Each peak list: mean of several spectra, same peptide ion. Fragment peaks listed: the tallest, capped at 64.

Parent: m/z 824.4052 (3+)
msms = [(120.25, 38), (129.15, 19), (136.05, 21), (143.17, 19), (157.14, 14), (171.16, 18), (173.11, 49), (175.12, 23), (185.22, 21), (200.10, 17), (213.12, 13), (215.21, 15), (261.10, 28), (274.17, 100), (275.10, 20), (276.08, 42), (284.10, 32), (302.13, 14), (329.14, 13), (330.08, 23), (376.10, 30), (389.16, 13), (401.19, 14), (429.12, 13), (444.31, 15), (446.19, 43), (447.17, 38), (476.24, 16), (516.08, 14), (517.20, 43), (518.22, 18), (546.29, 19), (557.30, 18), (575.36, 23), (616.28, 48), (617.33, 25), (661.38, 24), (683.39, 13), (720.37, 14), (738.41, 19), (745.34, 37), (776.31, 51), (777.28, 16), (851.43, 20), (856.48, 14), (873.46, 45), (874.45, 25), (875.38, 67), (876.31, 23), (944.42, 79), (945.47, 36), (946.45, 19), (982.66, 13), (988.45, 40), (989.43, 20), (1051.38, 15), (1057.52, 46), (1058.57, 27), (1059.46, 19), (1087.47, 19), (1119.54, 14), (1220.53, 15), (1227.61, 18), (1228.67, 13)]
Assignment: SIFQVYIEAAETMLVDDVADNK, probability 0.99
Modifications: none
Elemental formula: C109H171N25O38S
Calculated monoisotopic mass: 2470.1938 Da
From protein: Methylthioribose-1-phosphate isomerase (IDI2, B6TZD1)
Location: 123-144
Protein's organism: Zea mays
Stretches of unproven order: S1-Q4, E8-A9, A10-E11, N21-K22
Annotated peaks: 129.15: y1-H2O; 136.05: imm. Y; 173.11: a2; 261.10: y2; 330.08: b3-H2O; 376.10: y3; 447.17: y4; 476.24: b4; 546.29: y5; 557.30: b5-H2O; 575.36: b5; 661.38: y6; 720.37: b6-H2O; 738.41: b6; 776.31: y7; 777.28: y7 isotope; 851.43: b7; 875.38: y8; 876.31: y8 isotope; 988.45: y9; 989.43: y9 isotope; 1051.38: b9; 1119.54: y10; 1220.53: y11

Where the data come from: The biological source of the sample is Zea mays. The peptide ions were fragmented by HCD. Fragment m/z values are accurate only to about 0.5.